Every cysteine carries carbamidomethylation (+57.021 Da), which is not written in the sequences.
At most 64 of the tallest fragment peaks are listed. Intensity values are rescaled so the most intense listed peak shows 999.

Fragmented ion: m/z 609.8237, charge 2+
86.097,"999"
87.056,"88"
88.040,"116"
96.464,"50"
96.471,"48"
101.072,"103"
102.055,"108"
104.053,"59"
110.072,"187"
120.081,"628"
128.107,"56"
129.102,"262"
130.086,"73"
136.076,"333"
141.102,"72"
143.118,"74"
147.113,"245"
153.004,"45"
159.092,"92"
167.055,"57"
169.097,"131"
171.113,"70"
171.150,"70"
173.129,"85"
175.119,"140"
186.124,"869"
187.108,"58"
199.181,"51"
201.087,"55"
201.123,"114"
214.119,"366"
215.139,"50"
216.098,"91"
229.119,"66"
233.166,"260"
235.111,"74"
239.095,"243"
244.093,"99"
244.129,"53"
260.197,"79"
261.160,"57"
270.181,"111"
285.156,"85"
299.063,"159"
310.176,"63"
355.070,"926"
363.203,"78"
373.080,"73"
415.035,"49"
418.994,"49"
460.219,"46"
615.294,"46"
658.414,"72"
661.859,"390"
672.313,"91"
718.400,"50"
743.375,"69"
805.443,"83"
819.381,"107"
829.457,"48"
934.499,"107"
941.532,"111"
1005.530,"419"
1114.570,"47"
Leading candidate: NVAEM[Oxidation]GLDILK (near certain)
PTMs: oxidation on M5
Formula: C52H91N13O18S
Theoretical neutral mass: 1217.6326 Da
Precursor error: +0.2 ppm
Intensity explained: 41%
Bonds covered: 6 of 10
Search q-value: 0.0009
Organism: Pristionchus pacificus
Fragment annotation:
86.097,"999" (L/I immonium)
87.056,"88" (a1)
88.040,"116" (D immonium)
96.464,"50" (?)
96.471,"48" (?)
101.072,"103" (?)
102.055,"108" (E immonium)
104.053,"59" (M immonium)
110.072,"187" (?)
120.081,"628" (?)
128.107,"56" (?)
129.102,"262" (y1-H2O)
130.086,"73" (y1-NH3)
136.076,"333" (?)
141.102,"72" (?)
143.118,"74" (?)
147.113,"245" (y1)
153.004,"45" (?)
159.092,"92" (?)
167.055,"57" (?)
169.097,"131" (?)
171.113,"70" (?)
171.150,"70" (?)
173.129,"85" (?)
175.119,"140" (?)
186.124,"869" (a2)
187.108,"58" (?)
199.181,"51" (?)
201.087,"55" (?)
201.123,"114" (?)
214.119,"366" (b2)
215.139,"50" (?)
216.098,"91" (?)
229.119,"66" (?)
233.166,"260" (?)
235.111,"74" (?)
239.095,"243" (?)
244.093,"99" (?)
244.129,"53" (?)
260.197,"79" (y2)
261.160,"57" (?)
270.181,"111" (?)
285.156,"85" (b3)
299.063,"159" (?)
310.176,"63" (?)
355.070,"926" (?)
363.203,"78" (?)
373.080,"73" (?)
415.035,"49" (?)
418.994,"49" (?)
460.219,"46" (?)
615.294,"46" (?)
658.414,"72" (y6)
661.859,"390" (?)
672.313,"91" (?)
718.400,"50" (?)
743.375,"69" (?)
805.443,"83" (y7)
819.381,"107" (?)
829.457,"48" (?)
934.499,"107" (y8)
941.532,"111" (y9-CH4SO)
1005.530,"419" (y9)
1114.570,"47" (?)

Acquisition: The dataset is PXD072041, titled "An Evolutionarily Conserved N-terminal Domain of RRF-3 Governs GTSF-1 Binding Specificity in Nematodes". Species listed for the study: Caenorhabditis briggsae and Pristionchus pacificus. Sample details: material: whole animals (gravid adults); genotype: wild type; treatment: IgG control (rabbit IgG); time: adult; extract: immunoprecipitation. Proteins were cut into peptides with trypsin. Fragmentation: HCD; instrument: Q Exactive Plus.